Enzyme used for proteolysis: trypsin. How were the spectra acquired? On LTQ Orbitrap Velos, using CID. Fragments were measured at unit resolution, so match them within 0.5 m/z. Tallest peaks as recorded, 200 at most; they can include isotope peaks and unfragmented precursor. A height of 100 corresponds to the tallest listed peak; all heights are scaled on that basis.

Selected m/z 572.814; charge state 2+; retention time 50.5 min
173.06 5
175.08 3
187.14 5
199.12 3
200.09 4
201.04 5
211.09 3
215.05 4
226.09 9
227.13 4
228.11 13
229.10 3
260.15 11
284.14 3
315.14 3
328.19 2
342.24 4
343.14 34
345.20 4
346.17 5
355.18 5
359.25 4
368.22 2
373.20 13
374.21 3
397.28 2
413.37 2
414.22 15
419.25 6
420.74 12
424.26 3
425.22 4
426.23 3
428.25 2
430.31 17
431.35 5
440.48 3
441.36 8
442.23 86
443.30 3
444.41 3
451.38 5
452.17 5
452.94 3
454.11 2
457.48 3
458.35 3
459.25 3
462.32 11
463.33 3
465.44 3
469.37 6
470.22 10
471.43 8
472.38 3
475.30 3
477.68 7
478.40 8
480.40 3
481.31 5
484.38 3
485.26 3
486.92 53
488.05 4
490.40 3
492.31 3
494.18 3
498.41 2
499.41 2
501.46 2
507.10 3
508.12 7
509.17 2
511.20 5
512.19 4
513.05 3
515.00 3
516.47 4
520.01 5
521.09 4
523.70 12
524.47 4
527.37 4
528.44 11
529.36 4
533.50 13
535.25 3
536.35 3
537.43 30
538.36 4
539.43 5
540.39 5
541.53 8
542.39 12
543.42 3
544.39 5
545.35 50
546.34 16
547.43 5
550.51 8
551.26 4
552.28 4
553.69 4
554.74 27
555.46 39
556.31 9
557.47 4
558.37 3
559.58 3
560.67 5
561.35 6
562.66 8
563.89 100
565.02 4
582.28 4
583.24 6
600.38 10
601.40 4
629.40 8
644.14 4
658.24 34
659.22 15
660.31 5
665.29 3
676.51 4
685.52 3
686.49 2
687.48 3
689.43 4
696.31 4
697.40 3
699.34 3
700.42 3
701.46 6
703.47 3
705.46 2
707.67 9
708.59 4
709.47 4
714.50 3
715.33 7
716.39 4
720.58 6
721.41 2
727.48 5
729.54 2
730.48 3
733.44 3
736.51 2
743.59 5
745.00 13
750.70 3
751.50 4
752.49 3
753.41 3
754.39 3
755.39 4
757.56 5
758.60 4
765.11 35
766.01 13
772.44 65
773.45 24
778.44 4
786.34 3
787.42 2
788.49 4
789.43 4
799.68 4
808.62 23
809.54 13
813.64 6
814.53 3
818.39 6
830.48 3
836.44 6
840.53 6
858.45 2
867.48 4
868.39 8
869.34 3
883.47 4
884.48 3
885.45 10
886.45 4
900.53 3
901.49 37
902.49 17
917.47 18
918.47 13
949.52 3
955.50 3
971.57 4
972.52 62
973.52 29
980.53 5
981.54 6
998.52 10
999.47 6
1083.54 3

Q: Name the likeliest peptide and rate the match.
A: ATAENLDGLLK (almost certain, 99%)

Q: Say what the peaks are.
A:
m/z 260.15: y2 +LK
m/z 430.31: y4 +GL
m/z 545.35: y5 +D
m/z 658.24: y6 +L
m/z 772.44: y7 +N
m/z 901.49: y8 +E
m/z 972.52: y9 +A
m/z 486.92: y9 2+
m/z 537.43: y10 2+ +T
m/z 173.06: b2 +AT
m/z 600.38: b6
m/z 715.33: b7 +D
m/z 885.45: b9 +GL
m/z 998.52: b10 +L
m/z 226.09: b3-H2O
m/z 470.22: b5-NH3
m/z 582.28: b6-H2O
m/z 583.24: b6-NH3
m/z 868.39: b9-NH3
m/z 980.53: b10-H2O
m/z 345.20: a4
m/z 373.20: b4 or y3
m/z 563.89: p-H2O 2+
m/z 431.35: y4 13C
m/z 546.34: y5 13C
m/z 601.40: b6 13C
m/z 659.22: y6 13C
m/z 773.45: y7 13C
m/z 869.34: b9-NH3 13C
m/z 886.45: b9 13C
m/z 902.49: y8 13C
m/z 973.52: y9 13C
m/z 999.47: b10 13C

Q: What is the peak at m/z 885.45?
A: m/z 885.45 is assigned as b9, that is, the first 9 residues (ATAENLDGL), charge 1+.

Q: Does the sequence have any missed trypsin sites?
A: The peptide contains none.

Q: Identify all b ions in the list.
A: b2, b6, b7, b9 and b10.

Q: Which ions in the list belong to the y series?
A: y2, y4, y5, y6, y7, y8, y9 and y10.